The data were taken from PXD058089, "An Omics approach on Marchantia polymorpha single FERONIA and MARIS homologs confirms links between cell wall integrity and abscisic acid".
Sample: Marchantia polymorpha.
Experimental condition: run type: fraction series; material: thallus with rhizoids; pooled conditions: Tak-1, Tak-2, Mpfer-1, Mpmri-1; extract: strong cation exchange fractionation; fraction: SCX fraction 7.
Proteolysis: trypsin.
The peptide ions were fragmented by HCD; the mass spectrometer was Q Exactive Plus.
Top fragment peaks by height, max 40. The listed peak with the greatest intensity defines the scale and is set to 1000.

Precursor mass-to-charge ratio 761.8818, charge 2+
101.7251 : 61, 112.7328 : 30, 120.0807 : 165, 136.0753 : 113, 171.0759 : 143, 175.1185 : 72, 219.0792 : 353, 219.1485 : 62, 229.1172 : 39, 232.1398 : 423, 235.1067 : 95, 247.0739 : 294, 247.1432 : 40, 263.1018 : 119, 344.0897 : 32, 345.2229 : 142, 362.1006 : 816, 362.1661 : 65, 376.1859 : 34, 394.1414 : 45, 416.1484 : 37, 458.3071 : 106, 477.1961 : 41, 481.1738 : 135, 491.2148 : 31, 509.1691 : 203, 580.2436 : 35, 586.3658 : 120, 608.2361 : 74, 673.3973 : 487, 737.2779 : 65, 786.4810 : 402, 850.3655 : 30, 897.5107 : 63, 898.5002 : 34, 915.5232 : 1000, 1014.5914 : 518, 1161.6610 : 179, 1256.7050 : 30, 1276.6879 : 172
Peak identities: y1+ +R = 175.1185 | y2+ +G = 232.1398 | y3+ +I = 345.2229 | y4+ +L = 458.3071 | y5+ +Q = 586.3658 | y6+ +S = 673.3973 | y7+ +L = 786.4810 | y8+ +E = 915.5232 | y9+ +V = 1014.5914 | y10+ +F = 1161.6610 | y11+ +D = 1276.6879 | b2+ +DM = 247.0739 | b3+ +D = 362.1006 | b4+ +F = 509.1691 | b5+ +V = 608.2361 | b6+ +E = 737.2779 | b7+ +L = 850.3655 | y8-H2O+ = 897.5107 | y8-NH3+ = 898.5002 | b3-H2O+ = 344.0897 | a2+ = 219.0792 | a4+ = 481.1738 | a5+ = 580.2436 | int FV-CO = 219.1485 | int VE = 229.1172 | int DF-CO = 235.1067 | int FV = 247.1432 | int DF = 263.1018 | int FVE = 376.1859 | int MDF = 394.1414 | int DFVE = 491.2148 | imm. F = 120.0807
Interpretation: DMDFVELSQLIGR 99%
Molecular formula: C66H107N17O22S | Bond coverage: 11 of 12 | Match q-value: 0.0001 | Residues whose order the peaks leave open: D1-M2